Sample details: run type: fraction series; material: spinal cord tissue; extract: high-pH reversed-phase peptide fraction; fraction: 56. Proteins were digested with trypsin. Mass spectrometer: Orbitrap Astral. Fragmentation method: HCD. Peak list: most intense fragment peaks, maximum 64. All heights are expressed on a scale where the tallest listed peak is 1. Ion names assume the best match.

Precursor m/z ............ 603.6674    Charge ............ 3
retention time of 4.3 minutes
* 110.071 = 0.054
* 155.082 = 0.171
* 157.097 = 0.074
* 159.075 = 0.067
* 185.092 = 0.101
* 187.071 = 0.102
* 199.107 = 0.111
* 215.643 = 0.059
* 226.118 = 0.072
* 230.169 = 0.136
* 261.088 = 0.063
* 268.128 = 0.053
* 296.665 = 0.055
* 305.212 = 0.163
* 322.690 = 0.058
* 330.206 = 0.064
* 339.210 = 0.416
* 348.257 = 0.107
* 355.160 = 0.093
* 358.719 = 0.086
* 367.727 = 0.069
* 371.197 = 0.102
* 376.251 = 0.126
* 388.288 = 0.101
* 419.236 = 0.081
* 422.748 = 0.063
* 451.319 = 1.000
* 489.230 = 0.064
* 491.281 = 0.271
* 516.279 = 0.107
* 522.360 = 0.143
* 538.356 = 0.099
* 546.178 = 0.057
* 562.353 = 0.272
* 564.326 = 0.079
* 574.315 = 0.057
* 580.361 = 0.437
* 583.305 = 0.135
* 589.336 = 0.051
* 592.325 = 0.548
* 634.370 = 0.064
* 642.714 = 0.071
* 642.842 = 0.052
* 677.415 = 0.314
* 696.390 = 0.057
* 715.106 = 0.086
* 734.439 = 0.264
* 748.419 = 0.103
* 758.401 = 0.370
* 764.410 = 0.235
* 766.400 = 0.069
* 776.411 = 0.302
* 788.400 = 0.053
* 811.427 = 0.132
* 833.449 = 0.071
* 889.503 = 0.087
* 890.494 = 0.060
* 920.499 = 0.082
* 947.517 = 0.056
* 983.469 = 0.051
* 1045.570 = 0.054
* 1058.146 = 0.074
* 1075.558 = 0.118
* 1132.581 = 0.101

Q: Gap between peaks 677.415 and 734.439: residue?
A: Measured gap 57.024 versus residue mass 57.021: a match to glycine (G).

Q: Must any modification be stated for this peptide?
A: Yes, the peptide carries a TMTpro tag on the N-terminus and a TMTpro tag on K12.

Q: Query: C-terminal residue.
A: Residue: lysine (K).

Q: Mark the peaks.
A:
| m/z | ion |
|---|---|
| 451.319 | y1 +K[+304.2071] |
| 580.361 | y2 +E |
| 677.415 | y3 +P |
| 339.210 | y3^2 |
| 734.439 | y4 +G |
| 367.727 | y4^2 |
| 920.499 | y6 +GE |
| 376.251 | b1 +[+304.2071]-A |
| 491.281 | b2 +D |
| 592.325 | b3 +T |
| 776.411 | b5 +PS |
| 889.503 | b6 +L |
| 1075.558 | b8 +GE |
| 1132.581 | b9 +G |
| 562.353 | y2-H2O |
| 330.206 | y3-H2O^2 |
| 358.719 | y4-H2O^2 |
| 574.315 | b3-H2O |
| 758.401 | b5-H2O |
| 348.257 | a1 |
| 564.326 | a3 |
| 748.419 | a5 |
| 155.082 | internal GP |
| 157.097 | internal PS-CO |
| 159.075 | internal GE-CO |
| 185.092 | internal PS |
| 187.071 | internal GE |
| 199.107 | internal TP |
| 305.212 | tag ion |

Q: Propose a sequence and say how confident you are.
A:
* [+304.2071]-ADTPSLGEGPEK[+304.2071], 0.99

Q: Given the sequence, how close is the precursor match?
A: The theoretical m/z is 603.6677, which gives an error of -0.5 ppm.

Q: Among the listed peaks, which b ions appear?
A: b1, b2, b3, b5, b6, b8 and b9.

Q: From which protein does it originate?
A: Syntaxin-binding protein 2 (STXBP2, Q15833), residues 214 to 225.

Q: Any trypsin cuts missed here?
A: No missed sites.